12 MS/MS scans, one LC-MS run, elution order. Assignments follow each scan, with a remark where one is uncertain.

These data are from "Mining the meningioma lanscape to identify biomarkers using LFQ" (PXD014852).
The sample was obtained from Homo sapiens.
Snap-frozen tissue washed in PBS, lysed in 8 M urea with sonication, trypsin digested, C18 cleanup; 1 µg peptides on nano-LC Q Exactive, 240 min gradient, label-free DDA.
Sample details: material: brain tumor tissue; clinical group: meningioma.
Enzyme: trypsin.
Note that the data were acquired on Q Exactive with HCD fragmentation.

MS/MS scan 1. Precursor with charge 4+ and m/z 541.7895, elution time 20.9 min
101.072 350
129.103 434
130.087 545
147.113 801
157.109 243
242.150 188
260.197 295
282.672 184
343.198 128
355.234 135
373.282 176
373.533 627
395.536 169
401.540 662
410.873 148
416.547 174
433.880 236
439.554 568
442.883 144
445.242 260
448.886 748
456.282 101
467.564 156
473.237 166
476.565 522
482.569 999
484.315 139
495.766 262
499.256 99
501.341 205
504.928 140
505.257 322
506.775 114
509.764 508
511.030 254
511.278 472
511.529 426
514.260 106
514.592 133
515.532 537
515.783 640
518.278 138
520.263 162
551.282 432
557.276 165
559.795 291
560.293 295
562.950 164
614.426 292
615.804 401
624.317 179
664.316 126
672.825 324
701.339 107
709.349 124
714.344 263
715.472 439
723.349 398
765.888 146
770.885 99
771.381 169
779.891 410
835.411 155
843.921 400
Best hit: unknown
Measured neutral mass: 2163.129 Da

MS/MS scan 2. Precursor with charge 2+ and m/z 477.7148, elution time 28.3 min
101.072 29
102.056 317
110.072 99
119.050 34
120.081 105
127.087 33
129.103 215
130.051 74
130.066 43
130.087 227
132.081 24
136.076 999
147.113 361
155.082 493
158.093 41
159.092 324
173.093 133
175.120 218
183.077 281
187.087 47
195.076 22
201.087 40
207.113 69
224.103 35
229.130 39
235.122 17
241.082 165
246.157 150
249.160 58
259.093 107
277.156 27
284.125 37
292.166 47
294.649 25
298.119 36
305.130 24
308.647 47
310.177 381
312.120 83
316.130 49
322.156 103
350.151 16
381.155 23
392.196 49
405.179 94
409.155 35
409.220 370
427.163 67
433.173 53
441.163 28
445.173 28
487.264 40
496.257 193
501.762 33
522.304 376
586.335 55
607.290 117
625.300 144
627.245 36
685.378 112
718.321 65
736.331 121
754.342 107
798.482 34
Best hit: EAEEWYK 99%
Modifications: none
Error: +2.1 ppm
Bonds covered: 5 of 6
Measured neutral mass: 953.415 Da
Marked peaks:
y1 147.11
y2 310.18
y3 496.26
y4 625.30
y5 754.34
b2 201.09
y1-H2O 129.10
y1-NH3 130.09
y2-H2O 292.17
y4-H2O 607.29
y5-H2O 736.33
b2-H2O 183.08
b3-H2O 312.12
b4-H2O 441.16
b5-H2O 627.25
a1 102.06
a2 173.09
int EE-H2O 241.08
int EE 259.09
int EW-H2O 298.12
int EW 316.13
int WY-CO 322.16
int WY 350.15
int EEW-H2O 427.16
int EEW 445.17
immonium Y 136.08
immonium W 159.09

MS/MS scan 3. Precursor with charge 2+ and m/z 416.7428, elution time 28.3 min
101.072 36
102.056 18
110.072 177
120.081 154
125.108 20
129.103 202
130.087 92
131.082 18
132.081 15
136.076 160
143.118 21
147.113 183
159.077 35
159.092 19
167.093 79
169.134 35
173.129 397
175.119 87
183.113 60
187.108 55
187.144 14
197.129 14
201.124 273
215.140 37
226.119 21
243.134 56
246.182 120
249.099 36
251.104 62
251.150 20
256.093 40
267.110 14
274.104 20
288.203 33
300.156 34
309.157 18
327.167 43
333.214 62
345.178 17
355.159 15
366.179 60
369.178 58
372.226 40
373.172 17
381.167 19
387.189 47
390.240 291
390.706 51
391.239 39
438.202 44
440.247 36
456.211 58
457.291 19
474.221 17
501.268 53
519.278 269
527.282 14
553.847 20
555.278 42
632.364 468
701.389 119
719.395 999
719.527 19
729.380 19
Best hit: ISLEGSVK 99%
Modifications: none
Error: +1.0 ppm
Bonds covered: 7 of 7
Measured neutral mass: 831.471 Da
Marked peaks:
y1 147.11
y2 246.18
y3 333.21
y4 390.24
y5 519.28
y6 632.36
y7 719.40
b2 201.12
y1-H2O 129.10
y1-NH3 130.09
y4-H2O 372.23
y4-NH3²⁺ 187.11
y5-H2O 501.27
y7-H2O 701.39
b2-H2O 183.11
a2 173.13
int LE-CO 215.14
int LE 243.13
int EGS-H2O 256.09
int EGS 274.10
int LEG 300.16
int EGSV 373.17
int SLEG 387.19
immonium E 102.06

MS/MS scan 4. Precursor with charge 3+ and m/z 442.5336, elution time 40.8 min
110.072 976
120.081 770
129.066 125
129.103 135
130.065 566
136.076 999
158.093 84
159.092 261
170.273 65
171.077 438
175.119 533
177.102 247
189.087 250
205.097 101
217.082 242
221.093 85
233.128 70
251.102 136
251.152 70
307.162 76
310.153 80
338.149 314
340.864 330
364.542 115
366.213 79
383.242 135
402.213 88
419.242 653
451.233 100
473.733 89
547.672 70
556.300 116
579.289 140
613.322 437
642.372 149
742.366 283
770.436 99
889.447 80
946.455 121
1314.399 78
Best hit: TDYGFEGHPFR 99%
Modifications: none
Error: -3.5 ppm
Bonds covered: 7 of 10
Measured neutral mass: 1324.579 Da
Marked peaks:
y1 175.12
y3 419.24
y4 556.30
y5 613.32
y5²⁺ 307.16
y6 742.37
y8 946.46
y8²⁺ 473.73
b2 217.08
y1-NH3 158.09
y3-NH3 402.21
a2 189.09
int GF-CO 177.10
int GF 205.10
int YG 221.09
immonium H 110.07
immonium F 120.08
immonium Y 136.08

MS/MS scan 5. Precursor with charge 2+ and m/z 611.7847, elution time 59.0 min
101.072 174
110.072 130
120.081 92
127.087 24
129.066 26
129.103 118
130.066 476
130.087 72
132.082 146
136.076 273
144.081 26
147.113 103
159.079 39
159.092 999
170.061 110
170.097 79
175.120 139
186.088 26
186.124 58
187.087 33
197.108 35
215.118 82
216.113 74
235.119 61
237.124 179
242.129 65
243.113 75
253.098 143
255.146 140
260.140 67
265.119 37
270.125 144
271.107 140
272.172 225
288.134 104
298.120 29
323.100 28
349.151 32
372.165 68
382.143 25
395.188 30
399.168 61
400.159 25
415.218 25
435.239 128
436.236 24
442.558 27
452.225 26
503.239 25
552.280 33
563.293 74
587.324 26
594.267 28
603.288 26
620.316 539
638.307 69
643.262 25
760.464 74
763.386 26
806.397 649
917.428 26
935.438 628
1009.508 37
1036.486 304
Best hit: WTEWGQYPR 99%
Modifications: none
Error: -1.5 ppm
Bonds covered: 8 of 8
Measured neutral mass: 1221.555 Da
Marked peaks:
y1 175.12
y2 272.17
y3 435.24
y4 563.29
y5 620.32
y6 806.40
y7 935.44
y8 1036.49
b2 288.13
y2-NH3 255.15
y5-NH3 603.29
y6-NH3²⁺ 395.19
y7-H2O 917.43
b2-H2O 270.13
b3-H2O 399.17
a2 260.14
int GQ 186.09
int GQY 349.15
int WGQ 372.17
immonium Q 101.07
immonium Y 136.08
immonium W 159.09

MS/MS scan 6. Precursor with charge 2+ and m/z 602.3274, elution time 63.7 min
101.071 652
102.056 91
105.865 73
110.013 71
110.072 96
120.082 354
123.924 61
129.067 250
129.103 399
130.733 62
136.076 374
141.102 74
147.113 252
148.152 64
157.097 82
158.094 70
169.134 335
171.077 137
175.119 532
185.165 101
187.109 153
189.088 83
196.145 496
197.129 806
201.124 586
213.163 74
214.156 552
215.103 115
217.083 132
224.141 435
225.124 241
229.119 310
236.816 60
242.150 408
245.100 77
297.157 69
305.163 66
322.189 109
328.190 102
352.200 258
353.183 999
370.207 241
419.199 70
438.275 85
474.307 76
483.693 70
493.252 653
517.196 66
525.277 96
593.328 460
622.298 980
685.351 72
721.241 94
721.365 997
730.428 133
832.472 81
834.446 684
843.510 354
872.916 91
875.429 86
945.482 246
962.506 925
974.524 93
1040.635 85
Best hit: QLQLVEGNFR 99%
Modifications: none
Error: -0.4 ppm
Bonds covered: 7 of 9
Measured neutral mass: 1202.640 Da
Marked peaks:
y1 175.12
y2 322.19
y4 493.25
y5 622.30
y6 721.37
y7 834.45
y8 962.51
b2 242.15
b3 370.21
y1-NH3 158.09
y2-NH3 305.16
y8-NH3 945.48
b2-H2O 224.14
b2-NH3 225.12
b3-H2O 352.20
b3-NH3 353.18
a1 101.07
a2 214.16
prec-H2O²⁺ 593.33
int VE-CO 201.12
int VE 229.12
immonium E 102.06
immonium F 120.08

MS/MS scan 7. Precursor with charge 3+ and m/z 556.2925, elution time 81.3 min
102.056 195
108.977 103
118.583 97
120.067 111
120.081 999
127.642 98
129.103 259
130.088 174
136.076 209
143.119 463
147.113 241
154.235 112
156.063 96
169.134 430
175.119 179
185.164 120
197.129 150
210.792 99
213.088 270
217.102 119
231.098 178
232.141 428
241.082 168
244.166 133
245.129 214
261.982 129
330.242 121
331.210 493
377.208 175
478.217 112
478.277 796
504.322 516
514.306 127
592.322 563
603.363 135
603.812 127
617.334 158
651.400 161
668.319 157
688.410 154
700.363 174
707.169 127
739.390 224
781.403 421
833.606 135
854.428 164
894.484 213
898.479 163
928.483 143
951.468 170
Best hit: VPVKEYPDFNFVGR 99%
Modifications: none
Error: +2.5 ppm
Bonds covered: 9 of 13
Measured neutral mass: 1665.856 Da
Marked peaks:
y1 175.12
y2 232.14
y3 331.21
y4 478.28
y5 592.32
y6 739.39
y7 854.43
y8 951.47
b2 197.13
b8 928.48
a2 169.13
int PD 213.09
int PVKEY 617.33
immonium E 102.06
immonium F 120.08
immonium Y 136.08

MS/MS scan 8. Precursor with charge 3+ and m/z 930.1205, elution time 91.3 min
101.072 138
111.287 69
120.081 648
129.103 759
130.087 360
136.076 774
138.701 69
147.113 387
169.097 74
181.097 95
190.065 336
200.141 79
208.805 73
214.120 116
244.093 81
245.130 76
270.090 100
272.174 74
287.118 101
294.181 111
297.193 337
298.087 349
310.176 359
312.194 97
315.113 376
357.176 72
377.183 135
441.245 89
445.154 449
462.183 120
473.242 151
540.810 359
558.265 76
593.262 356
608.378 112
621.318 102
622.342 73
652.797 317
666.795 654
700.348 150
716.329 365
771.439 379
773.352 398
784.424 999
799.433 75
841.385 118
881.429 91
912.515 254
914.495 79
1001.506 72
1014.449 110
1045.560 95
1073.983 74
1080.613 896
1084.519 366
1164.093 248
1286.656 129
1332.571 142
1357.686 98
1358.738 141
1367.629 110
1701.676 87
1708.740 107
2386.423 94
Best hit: [+57.0215]-C[+57.0215]PFPSRPDNGFVNYPAKPTLYYK 65%
Measured neutral mass: 2787.340 Da
Marked peaks:
y1 147.11
y2 310.18
y3 473.24
y6 784.42
y7 912.52
y9 1080.61
y9²⁺ 540.81
y10²⁺ 622.34
y20²⁺ 1164.09
b2 315.11
b3 462.18
b8 1014.45
b10²⁺ 593.26
b11 1332.57
b11²⁺ 666.80
b12²⁺ 716.33
b13²⁺ 773.35
b14 1708.74
y1-H2O 129.10
y1-NH3 130.09
a1 190.07
a2 287.12
int PA 169.10
int AK 200.14
int VN 214.12
int PF 245.13
int PTL-H2O 294.18
int PAK 297.19
int PTL 312.19
int VNY 377.18
int PAKPTL 608.38
immonium F 120.08
immonium Y 136.08

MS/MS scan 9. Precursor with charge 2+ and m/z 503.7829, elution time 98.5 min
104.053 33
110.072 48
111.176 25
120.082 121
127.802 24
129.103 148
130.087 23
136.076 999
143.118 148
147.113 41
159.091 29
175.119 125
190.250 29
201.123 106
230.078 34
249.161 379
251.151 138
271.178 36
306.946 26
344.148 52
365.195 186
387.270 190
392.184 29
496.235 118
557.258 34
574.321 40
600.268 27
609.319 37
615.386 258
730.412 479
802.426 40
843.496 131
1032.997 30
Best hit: YLDLDVIR 99%
Modifications: none
Error: +1.7 ppm
Bonds covered: 5 of 7
Measured neutral mass: 1005.551 Da
Marked peaks:
y1 175.12
y3 387.27
y5 615.39
y6 730.41
y7 843.50
b3 392.18
y2-NH3 271.18
a2 249.16
int DLD 344.15
immonium Y 136.08

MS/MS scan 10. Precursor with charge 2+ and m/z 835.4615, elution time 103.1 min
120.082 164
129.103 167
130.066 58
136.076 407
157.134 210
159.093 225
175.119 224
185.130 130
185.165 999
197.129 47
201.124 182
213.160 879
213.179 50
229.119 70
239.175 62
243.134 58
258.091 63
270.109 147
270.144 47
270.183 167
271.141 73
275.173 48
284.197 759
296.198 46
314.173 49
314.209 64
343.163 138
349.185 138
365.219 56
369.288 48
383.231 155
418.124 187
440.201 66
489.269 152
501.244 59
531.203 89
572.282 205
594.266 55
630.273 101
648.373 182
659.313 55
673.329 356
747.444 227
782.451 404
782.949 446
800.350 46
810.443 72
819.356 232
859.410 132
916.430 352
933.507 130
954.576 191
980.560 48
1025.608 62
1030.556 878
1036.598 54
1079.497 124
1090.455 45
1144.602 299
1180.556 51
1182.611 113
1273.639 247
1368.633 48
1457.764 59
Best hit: IVAIENPADVSVISSR 99%
Modifications: none
Error: +2.3 ppm
Bonds covered: 10 of 15
Measured neutral mass: 1668.908 Da
Marked peaks:
y1 175.12
y3 349.19
y6 648.37
y7 747.44
y9 933.51
y10 1030.56
y11 1144.60
y12 1273.64
y14 1457.76
b2 213.16
b3 284.20
a2 185.17
int AI-CO 157.13
int AI 185.13
int IS 201.12
int IE 243.13
int AIE 314.17

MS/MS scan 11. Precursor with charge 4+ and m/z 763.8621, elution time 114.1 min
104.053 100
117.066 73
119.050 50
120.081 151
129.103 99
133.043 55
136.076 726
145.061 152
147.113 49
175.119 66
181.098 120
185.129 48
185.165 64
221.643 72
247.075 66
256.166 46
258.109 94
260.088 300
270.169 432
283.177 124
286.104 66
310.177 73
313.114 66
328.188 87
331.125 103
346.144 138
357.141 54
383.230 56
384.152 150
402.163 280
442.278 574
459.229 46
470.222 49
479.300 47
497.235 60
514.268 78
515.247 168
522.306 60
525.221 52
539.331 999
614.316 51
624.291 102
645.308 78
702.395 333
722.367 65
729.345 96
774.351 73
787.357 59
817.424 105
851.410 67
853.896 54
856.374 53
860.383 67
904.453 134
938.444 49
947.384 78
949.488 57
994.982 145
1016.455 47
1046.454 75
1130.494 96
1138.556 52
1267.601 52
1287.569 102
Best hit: no peptide assigned
Measured neutral mass: 3051.419 Da

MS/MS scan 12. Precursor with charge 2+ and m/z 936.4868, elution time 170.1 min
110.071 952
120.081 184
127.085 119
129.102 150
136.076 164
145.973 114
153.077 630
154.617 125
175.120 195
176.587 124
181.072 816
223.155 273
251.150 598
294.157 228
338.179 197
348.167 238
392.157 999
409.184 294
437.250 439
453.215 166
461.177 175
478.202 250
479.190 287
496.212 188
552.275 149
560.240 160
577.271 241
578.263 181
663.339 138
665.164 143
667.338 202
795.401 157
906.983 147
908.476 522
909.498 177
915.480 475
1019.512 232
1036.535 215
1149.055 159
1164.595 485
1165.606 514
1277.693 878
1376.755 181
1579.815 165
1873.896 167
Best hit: [+43.0058]-HLDSVLQQLQTEVYR 90%
Modifications: carbamylation on the N-terminus
Error: +2.8 ppm
Bonds covered: 13 of 14
Measured neutral mass: 1870.959 Da
Marked peaks:
y1 175.12
y2 338.18
y3 437.25
y5 667.34
y6 795.40
y7 908.48
y8 1036.54
y9 1164.60
y10 1277.69
y11 1376.76
b1 181.07
b2 294.16
b3 409.18
b4 496.21
y8-NH3 1019.51
b4-H2O 478.20
b5-H2O 577.27
a1 153.08
immonium H 110.07
immonium Y 136.08
y9 M+1 1165.61